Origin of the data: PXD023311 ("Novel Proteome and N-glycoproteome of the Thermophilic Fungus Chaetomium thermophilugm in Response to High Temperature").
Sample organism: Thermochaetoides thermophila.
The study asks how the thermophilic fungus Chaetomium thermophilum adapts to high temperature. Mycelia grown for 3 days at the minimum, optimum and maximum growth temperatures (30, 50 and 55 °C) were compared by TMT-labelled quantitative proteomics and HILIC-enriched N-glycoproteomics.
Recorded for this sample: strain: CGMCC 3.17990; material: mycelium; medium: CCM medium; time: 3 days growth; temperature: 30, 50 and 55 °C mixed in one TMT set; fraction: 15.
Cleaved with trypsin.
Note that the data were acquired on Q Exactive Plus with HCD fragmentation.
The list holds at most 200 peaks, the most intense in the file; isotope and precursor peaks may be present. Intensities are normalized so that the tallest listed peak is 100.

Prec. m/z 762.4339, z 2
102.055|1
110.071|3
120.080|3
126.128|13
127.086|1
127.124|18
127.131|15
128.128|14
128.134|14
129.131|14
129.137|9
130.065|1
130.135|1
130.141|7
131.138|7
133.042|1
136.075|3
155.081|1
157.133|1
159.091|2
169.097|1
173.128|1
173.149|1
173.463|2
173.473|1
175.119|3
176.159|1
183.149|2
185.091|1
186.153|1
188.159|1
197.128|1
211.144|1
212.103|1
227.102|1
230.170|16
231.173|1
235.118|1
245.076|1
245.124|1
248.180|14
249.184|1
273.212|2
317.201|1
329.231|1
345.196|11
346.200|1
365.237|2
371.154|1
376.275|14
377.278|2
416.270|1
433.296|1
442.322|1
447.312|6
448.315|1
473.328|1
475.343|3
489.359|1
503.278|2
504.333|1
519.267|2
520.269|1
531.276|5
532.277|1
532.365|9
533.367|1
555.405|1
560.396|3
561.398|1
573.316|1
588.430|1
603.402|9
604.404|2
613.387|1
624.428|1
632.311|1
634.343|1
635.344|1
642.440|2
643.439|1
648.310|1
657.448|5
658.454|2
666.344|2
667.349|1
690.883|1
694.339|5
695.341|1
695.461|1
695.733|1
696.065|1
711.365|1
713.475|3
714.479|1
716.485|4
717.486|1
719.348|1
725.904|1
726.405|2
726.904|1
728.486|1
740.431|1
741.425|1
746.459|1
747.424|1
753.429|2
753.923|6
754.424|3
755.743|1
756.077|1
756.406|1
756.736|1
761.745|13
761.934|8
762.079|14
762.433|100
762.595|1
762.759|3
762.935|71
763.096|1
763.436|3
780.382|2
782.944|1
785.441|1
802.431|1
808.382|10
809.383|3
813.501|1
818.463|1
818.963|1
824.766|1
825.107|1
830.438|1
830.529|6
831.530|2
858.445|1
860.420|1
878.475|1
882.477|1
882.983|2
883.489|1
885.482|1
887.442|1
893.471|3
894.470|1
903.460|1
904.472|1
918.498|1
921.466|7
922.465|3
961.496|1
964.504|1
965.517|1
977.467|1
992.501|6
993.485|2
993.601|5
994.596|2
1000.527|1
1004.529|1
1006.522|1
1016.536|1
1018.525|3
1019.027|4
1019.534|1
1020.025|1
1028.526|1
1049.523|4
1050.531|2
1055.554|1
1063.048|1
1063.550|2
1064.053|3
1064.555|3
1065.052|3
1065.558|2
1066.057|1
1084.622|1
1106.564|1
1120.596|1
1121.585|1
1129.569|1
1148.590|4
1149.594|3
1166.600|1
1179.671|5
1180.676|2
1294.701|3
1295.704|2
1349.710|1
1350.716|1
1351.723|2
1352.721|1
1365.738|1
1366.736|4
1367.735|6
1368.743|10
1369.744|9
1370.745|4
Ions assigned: 376.275 [y(1)], 475.343 [y(2)], 532.365 [y(3)], 603.402 [y(4)], 716.485 [y(5)], 830.529 [y(6)], 993.601 [y(7)], 1179.671 [y(8)], 345.196 [b(1)], 531.276 [b(2)], 694.339 [b(3)], 808.382 [b(4)], 921.466 [b(5)], 992.501 [b(6)], 1049.523 [b(7)], 1148.590 [b(8)], 813.501 [y(6)-NH3], 903.460 [b(5)-H2O], 317.201 [a(1)], 503.278 [a(2)], 666.344 [a(3)], 780.382 [a(4)], 893.471 [a(5)], 964.504 [a(6)], 1120.596 [a(8)], 753.429 [parent-H2O 2+], 753.923 [parent-NH3 2+], 762.433 [parent 2+], 136.075 [imm(Y)], 159.091 [imm(W)], 230.170 [whole tag], 126.128 [tag reporter], 127.124 [tag reporter], 127.131 [tag reporter], 128.128 [tag reporter], 128.134 [tag reporter], 129.131 [tag reporter], 129.137 [tag reporter], 130.135 [tag reporter], 130.141 [tag reporter], 131.138 [tag reporter], 231.173 [whole tag M+1], 346.200 [b(1) M+1], 377.278 [y(1) M+1], 532.277 [b(2) M+1], 533.367 [y(3) M+1], 604.404 [y(4) M+1], 667.349 [a(3) M+1], 695.341 [b(3) M+1], 717.486 [y(5) M+1], 754.424 [parent-NH3 2+ M+1], 762.935 [parent 2+ M+1], 763.436 [parent 2+ M+2], 809.383 [b(4) M+1], 831.530 [y(6) M+1], 894.470 [a(5) M+1], 922.465 [b(5) M+1], 994.596 [y(7) M+1], 1050.531 [b(7) M+1], 1149.594 [b(8) M+1], 1180.676 [y(8) M+1]
Sequence: [TMT6plex]-DWYNLAGVK[TMT6plex]
Match confidence: 0.99
Molecular formula: C66[13C]8H112N14[15N]2O18; Precursor error: -1.1 ppm; Matched intensity: 66%; Bonds covered: 8 of 8; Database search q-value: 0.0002; Protein match: Putative lipid-binding protein (CTHT_0056130, G0SC68); Organism: Chaetomium thermophilum; Precursor neutral mass: 1522.853 Da; Order not shown by the fragments: none